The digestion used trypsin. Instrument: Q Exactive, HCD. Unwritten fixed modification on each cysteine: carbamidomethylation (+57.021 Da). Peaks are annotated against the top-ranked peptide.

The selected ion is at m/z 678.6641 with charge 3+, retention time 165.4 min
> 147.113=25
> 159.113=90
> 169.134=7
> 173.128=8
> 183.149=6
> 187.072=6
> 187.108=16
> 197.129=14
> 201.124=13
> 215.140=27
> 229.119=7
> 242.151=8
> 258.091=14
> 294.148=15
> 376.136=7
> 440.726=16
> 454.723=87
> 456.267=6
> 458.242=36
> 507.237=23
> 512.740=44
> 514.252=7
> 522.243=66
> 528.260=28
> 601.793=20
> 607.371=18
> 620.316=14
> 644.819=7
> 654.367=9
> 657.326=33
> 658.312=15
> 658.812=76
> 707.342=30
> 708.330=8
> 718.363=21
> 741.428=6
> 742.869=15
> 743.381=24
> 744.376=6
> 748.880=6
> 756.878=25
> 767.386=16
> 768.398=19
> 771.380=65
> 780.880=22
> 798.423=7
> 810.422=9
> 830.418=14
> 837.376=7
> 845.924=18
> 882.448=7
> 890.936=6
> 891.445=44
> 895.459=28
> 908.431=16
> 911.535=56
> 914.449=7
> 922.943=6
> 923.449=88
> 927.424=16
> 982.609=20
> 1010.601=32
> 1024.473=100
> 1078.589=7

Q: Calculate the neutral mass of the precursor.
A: Neutral mass = 3 × (m/z − 1.00728) = 2032.970 Da.

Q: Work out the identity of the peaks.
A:
147.113,y1
242.151,int(AGL)
294.148,y2
376.136,int(PMM[Oxidation])
454.723,b8²⁺
458.242,y4-CH4SO
522.243,y4
528.260,b9²⁺
601.793,b10²⁺
654.367,y6-CH4SO
657.326,precursor-CH4SO³⁺
658.812,b11²⁺
707.342,b12²⁺
718.363,y6
743.381,a7
744.376,y13-NH3²⁺
756.878,b13²⁺
771.380,b7
908.431,b8

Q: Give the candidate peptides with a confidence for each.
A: [Gln->pyro-Glu]-QDRFAGLHFFNPVPMM[Oxidation]K (90%); alternatively [Gln->pyro-Glu]-QDRFAGLHFFNPVPM[Oxidation]MK (5%)
The doubt is over which residue is modified.

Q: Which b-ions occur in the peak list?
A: b7, b8, b9, b10, b11, b12 and b13.

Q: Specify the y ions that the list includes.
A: y1, y2, y4 and y6.

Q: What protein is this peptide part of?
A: Hydroxyacyl-coenzyme A dehydrogenase, mitochondrial (Hadh, Q61425), residues 163 to 179.